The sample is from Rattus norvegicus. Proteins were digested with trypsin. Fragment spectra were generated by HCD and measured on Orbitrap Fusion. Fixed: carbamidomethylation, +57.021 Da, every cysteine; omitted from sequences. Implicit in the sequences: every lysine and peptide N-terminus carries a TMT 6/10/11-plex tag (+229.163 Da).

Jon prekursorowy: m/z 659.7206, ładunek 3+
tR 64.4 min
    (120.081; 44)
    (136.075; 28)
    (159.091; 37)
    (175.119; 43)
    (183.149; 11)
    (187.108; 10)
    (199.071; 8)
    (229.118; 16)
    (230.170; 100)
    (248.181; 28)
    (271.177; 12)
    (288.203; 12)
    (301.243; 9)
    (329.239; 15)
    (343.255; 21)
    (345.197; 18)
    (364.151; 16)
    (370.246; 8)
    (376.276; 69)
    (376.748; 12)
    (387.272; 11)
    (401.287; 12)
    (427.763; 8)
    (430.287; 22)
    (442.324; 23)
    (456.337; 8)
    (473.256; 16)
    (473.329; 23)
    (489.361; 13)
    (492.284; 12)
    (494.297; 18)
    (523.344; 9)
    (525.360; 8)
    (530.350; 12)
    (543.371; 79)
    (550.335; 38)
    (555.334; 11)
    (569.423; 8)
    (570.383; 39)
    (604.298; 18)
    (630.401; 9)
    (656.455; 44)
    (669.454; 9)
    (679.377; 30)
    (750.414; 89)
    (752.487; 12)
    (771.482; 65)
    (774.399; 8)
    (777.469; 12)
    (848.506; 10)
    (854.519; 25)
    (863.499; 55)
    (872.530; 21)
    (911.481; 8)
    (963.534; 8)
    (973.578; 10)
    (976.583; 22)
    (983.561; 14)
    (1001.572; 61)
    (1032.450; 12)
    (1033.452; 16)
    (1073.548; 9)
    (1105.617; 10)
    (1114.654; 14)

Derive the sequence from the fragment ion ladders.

Neutral mass 1976.140 Da (precursor m/z 659.7206, 3+).

The y ladder begins at 19.018 (water plus a proton) and is read from the C-terminus:
y1 175.119: +156.101 = R
y2 288.203: +113.084 = L/I
y3 387.272: +99.069 = V
y4 550.335: +163.063 = Y
y5 679.377: +129.042 = E
y6 750.414: +71.037 = A
y7 863.499: +113.085 = L/I
y8 976.583: +113.084 = L/I
y9 1105.617: +129.034 = E
Taking the last y ion from MH+ leaves 871.53 = a stretch of undetermined residues

Take a proton (1.007) as the start and read the b series from the N-terminus:
b1 329.239: +328.232 = V with the terminal +229.16
b2 430.287: +101.048 = T
b3 543.371: +113.084 = L/I
b4 656.455: +113.084 = L/I
b5 771.482: +115.027 = D
b6 872.530: +101.048 = T
b7 1001.572: +129.042 = E
b8 1114.654: +113.082 = L/I

Answer: the peptide is VTLIDTELLAEYVIR, with calculated mass 1976.140 Da. The mass differences alone cannot distinguish L from I.

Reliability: firm
Fragment assignments: 136.075 imm. Y, 175.119 y1, 229.118 int ID, 230.170 intact tag, 271.177 y2-NH3, 288.203 y2, 301.243 a1, 329.239 b1, 364.151 int AEY, 370.246 y3-NH3, 387.272 y3, 430.287 b2, 525.360 b3-H2O, 543.371 b3, 550.335 y4, 656.455 b4, 679.377 y5, 750.414 y6, 771.482 b5, 854.519 b6-H2O, 863.499 y7, 872.530 b6, 973.578 a7, 976.583 y8, 983.561 b7-H2O, 1001.572 b7, 1105.617 y9, 1114.654 b8